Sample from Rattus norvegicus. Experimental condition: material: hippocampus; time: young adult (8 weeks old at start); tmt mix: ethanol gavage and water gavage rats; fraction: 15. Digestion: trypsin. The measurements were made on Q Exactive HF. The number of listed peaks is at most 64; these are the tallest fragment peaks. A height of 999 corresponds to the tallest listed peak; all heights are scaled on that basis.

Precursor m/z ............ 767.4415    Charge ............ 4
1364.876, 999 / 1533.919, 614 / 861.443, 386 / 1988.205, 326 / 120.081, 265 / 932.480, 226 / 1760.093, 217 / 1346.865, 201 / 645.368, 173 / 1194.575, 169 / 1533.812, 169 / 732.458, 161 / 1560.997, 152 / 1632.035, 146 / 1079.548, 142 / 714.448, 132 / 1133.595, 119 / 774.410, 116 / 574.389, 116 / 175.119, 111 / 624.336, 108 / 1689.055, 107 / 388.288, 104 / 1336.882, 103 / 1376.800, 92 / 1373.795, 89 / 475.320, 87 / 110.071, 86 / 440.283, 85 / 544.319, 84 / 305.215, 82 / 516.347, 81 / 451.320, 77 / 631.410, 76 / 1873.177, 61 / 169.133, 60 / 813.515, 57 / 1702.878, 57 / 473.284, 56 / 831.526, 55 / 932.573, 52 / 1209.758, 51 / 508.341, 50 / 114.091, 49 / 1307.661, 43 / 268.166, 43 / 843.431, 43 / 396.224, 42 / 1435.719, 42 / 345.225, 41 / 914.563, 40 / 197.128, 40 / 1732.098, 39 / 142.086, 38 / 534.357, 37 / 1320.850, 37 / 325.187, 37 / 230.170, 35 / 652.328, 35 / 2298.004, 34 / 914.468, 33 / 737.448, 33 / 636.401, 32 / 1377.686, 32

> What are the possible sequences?
* (+304.21)-GLVGTVTK(+304.21)PVAGALDFASETAQAVR (confidence 99%)

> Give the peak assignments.
175.119 y1 | 345.225 y3 | 473.284 y4 | 544.319 y5 | 645.368 y6 | 774.410 y7 | 861.443 y8 | 932.480 y9 | 1079.548 y10 | 1194.575 y11 | 1307.661 y12 | 1435.719 y14 | 1702.878 y17 | 475.320 b2 | 574.389 b3 | 631.410 b4 | 732.458 b5 | 831.526 b6 | 932.573 b7 | 1364.876 b8 | 1560.997 b10 | 1632.035 b11 | 1689.055 b12 | 1760.093 b13 | 1873.177 b14 | 1988.205 b15 | 843.431 y8-H2O | 914.468 y9-H2O | 714.448 b5-H2O | 813.515 b6-H2O | 914.563 b7-H2O | 1346.865 b8-H2O | 1336.882 a8 | 1732.098 a13 | 169.133 internal PV-CO | 197.128 internal PV | 268.166 internal PVA | 325.187 internal PVAG | 396.224 internal PVAGA | 516.347 internal TK(+304.21)-H2O | 534.357 internal TK(+304.21) | 120.081 immonium F | 305.215 intact tag

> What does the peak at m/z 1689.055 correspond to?
m/z 1689.055 is identified as b12, representing the first 12 residues (GLVGTVTKPVAG), charge 1+.